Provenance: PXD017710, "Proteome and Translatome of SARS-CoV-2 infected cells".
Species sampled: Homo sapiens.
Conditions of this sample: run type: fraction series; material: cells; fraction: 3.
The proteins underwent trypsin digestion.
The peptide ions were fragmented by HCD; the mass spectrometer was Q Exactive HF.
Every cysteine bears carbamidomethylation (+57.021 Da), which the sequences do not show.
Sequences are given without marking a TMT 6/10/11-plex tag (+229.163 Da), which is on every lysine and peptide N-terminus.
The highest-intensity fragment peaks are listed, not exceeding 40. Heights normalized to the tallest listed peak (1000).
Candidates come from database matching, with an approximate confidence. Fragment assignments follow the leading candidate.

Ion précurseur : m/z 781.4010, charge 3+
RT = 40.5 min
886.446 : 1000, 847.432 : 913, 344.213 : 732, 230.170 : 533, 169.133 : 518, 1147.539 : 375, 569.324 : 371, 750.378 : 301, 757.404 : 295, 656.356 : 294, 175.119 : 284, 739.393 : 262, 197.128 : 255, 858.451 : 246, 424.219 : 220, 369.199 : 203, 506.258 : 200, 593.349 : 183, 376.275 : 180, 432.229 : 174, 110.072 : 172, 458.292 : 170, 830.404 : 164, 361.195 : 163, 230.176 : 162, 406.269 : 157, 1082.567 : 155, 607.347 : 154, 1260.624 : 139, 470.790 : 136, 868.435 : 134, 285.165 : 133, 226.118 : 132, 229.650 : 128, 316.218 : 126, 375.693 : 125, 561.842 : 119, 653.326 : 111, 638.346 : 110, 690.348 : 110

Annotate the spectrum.
175.119 -> y1; 369.199 -> y3; 506.258 -> y4; 653.326 -> y5; 750.378 -> y6; 375.693 -> y6^2+; 847.432 -> y7; 424.219 -> y7^2+; 1147.539 -> y11; 1260.624 -> y12; 344.213 -> b1; 569.324 -> b3; 656.356 -> b4; 757.404 -> b5; 886.446 -> b6; 1082.567 -> b8; 830.404 -> y7-NH3; 638.346 -> b4-H2O; 739.393 -> b5-H2O; 868.435 -> b6-H2O; 316.218 -> a1; 858.451 -> a6; 169.133 -> int PV-CO; 197.128 -> int PV; 226.118 -> int PQ; 110.072 -> imm. H; 230.170 -> whole tag

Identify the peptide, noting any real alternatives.
NPQSTEPVLGGGEPPFHGHR
Certainty: very strong, 99%

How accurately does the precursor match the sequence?
Theoretical m/z 781.3995; mass error +1.9 ppm.

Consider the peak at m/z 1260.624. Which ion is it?
mz=1260.624; ion=y12; description=the last 12 residues (LGGGEPPFHGHR), charge 1+